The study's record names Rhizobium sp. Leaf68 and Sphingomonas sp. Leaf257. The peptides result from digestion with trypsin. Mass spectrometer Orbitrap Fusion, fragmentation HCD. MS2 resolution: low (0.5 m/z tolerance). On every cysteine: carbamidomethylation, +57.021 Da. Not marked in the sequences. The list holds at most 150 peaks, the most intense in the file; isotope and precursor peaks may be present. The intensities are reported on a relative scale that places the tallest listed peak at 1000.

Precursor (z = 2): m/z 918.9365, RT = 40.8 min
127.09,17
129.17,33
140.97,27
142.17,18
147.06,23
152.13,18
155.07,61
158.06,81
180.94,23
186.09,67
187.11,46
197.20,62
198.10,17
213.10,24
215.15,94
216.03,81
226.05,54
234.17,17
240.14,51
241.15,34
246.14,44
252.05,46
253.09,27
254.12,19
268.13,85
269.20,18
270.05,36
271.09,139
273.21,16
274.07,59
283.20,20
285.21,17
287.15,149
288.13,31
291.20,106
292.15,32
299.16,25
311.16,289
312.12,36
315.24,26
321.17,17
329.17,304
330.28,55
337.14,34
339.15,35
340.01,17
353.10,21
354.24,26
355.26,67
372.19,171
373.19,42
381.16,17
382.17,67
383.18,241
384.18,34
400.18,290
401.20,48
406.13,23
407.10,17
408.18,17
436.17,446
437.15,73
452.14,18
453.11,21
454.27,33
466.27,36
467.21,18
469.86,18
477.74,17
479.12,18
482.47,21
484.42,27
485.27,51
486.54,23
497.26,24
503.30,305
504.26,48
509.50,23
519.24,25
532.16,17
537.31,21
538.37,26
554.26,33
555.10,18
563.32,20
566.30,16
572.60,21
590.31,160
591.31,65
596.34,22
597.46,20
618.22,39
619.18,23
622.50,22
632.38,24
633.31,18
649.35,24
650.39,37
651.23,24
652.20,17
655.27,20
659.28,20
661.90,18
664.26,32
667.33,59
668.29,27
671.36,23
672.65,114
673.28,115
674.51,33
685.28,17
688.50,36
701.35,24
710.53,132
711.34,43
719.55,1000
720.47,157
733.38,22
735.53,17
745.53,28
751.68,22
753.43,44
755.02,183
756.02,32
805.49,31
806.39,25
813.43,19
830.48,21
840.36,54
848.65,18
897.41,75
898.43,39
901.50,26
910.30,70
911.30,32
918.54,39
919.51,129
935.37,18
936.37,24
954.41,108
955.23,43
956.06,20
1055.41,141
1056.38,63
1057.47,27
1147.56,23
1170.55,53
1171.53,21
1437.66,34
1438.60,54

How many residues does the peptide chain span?
Number of residues: 19.

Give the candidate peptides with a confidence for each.
LTNAPGIDTGGSYSPDGSK (confidence 99%)

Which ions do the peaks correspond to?
147.06	y1
197.20	b2-H2O
215.15	b2
234.17	y2
291.20	y3
311.16	b3-H2O
329.17	b3
372.19	a4
382.17	b4-H2O
383.18	b4-NH3
384.18	b4-NH3 13C
400.18	b4
401.20	b4 13C
406.13	y4
485.27	y5-H2O
497.26	b5
503.30	y5
504.26	y5 13C
537.31	b6-NH3
554.26	b6
590.31	y6
591.31	y6 13C
649.35	b7-H2O
650.39	b7-NH3
667.33	b7
668.29	b7 13C
710.53	y15-H2O++
719.55	y15++
753.43	y7
755.02	y16++
840.36	y8
897.41	y9
898.43	y9 13C
954.41	y10
955.23	y10 13C
1055.41	y11
1056.38	y11 13C
1170.55	y12
1171.53	y12 13C
1437.66	y15

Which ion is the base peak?
The ion y15++ accounts for m/z 719.55: the last 15 residues (PGIDTGGSYSPDGSK), charge 2+.

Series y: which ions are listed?
y1, y2, y3, y4, y5, y6, y7, y8, y9, y10, y11, y12, y15 and y16.

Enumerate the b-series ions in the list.
b2, b3, b4, b5, b6 and b7.

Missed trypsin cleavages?
No, none.